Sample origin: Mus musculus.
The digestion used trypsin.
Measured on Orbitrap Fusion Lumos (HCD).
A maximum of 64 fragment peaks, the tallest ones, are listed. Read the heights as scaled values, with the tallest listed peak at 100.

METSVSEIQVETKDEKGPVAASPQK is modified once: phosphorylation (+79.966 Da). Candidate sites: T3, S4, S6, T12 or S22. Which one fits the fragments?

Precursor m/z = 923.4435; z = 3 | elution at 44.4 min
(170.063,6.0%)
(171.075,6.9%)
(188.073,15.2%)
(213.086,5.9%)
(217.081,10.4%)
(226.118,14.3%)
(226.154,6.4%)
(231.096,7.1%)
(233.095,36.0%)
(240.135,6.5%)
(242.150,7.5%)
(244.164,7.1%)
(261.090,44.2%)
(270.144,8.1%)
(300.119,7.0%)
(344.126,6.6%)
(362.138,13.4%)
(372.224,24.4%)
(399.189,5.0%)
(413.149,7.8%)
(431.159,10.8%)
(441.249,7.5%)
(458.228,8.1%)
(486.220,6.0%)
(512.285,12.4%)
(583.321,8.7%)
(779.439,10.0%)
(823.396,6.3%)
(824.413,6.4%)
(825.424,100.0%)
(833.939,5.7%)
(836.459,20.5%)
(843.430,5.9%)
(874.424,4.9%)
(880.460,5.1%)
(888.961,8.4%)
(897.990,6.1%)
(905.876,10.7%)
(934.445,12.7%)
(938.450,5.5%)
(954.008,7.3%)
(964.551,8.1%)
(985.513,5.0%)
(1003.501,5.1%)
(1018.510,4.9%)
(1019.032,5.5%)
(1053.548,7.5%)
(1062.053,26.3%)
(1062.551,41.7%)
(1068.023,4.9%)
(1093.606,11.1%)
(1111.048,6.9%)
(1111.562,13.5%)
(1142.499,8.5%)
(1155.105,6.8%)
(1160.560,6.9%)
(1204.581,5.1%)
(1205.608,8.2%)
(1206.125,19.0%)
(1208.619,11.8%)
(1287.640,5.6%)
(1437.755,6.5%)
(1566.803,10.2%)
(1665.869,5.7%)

Checked against y9 at 934.445 and y10 at 1062.551: S22 fits, no fit for T12. Agreement with y9 at 934.445 and y10 at 1062.551 is found for S22 but not for S6. The evidence from y9 at 934.445, y20++ at 1111.048 and y21++ at 1160.560 fits S22 and not S4. The peptide is METSVSEIQVETKDEKGPVAAS(+79.97)PQK; the site is S22.

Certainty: near certain
Explained peaks: b2 (261.090), y10 (1062.551), a2 (233.095), y20-H3PO4++ (1062.053), y3 (372.224), y9-H3PO4 (836.459), internal-PQ (226.118), b3 (362.138), y9 (934.445), y5-H3PO4 (512.285), y12-H3PO4 (1208.619), y11-H3PO4 (1093.606), b4-H2O (431.159), internal-SE (217.081), y15-H3PO4 (1566.803), y8-H3PO4 (779.439), y6-H3PO4 (583.321), y23-H3PO4++ (1205.608), internal-SEIQ (458.228), y10-H3PO4 (964.551), internal-IQ (242.150), y4-H3PO4 (441.249), y18-H3PO4++ (954.008), internal-ET (231.096), y21++ (1160.560), y20++ (1111.048), y22-H3PO4++ (1155.105), b3-H2O (344.126), y14-H3PO4 (1437.755), internal-ET-H2O (213.086), y16-H3PO4 (1665.869)